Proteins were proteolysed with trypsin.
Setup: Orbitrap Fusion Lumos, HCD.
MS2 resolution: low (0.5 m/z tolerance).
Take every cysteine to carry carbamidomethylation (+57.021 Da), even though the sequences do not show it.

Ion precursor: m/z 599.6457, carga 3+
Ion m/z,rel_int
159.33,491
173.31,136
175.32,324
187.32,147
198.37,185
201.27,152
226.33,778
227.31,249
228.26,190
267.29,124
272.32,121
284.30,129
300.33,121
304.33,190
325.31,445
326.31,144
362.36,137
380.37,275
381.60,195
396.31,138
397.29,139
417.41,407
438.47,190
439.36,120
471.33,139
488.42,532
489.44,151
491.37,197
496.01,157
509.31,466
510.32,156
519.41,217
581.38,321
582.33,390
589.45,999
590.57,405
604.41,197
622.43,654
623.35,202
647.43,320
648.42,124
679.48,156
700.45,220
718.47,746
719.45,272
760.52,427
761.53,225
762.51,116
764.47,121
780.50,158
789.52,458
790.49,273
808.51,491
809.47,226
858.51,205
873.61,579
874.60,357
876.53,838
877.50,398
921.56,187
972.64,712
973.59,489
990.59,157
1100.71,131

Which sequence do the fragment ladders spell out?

The precursor ion at m/z 599.6457 carries charge 3+, so its neutral mass is 1795.915 Da.

y ions in order from the C-terminus, measured from water plus a proton (19.018):
y1 175.32: +156.30 = R
y2 304.33: +129.01 = E
y3 417.41: +113.08 = L/I
y4 488.42: +71.01 = A
y5 589.45: +101.03 = T
y6 718.47: +129.02 = E
y7 789.52: +71.05 = A
y8 876.53: +87.01 = S
What remains between the final y ion and the whole peptide (MH+)? 920.39 = a stretch of undetermined residues

b series, reading in from the N-terminus, initial value a proton (1.007):
b ion 380.37: +379.36 = a stretch of undetermined residues
b ion 509.31: +128.94 = E
b ion 622.43: +113.12 = L/I
b ion 808.51: +186.08 = W
b ion 921.56: +113.05 = L/I

Partial sequence: [379.36]ELWLSAETALER. L is written for L/I.

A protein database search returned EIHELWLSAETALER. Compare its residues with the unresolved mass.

- EIH: calculated 379.186, observed 379.36
Peptide mass: 1795.910 Da (calculated).

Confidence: 0.99
Fragment matches: 159.33 immonium W | 175.32 y1 | 304.33 y2 | 362.36 b3-H2O | 380.37 b3 | 417.41 y3 | 471.33 y4-NH3 | 488.42 y4 | 489.44 y4 13C | 491.37 b4-H2O | 509.31 b4 | 510.32 b4 13C | 589.45 y5 | 590.57 y5 13C | 604.41 b5-H2O | 622.43 b5 | 623.35 b5 13C | 700.45 y6-H2O or y12-H2O(2+) | 718.47 y6 | 719.45 y6 13C | 780.50 a6 | 789.52 y7 | 808.51 b6 | 809.47 b6 13C | 858.51 y8-H2O | 876.53 y8 | 877.50 y8 13C | 921.56 b7 | 990.59 b8-H2O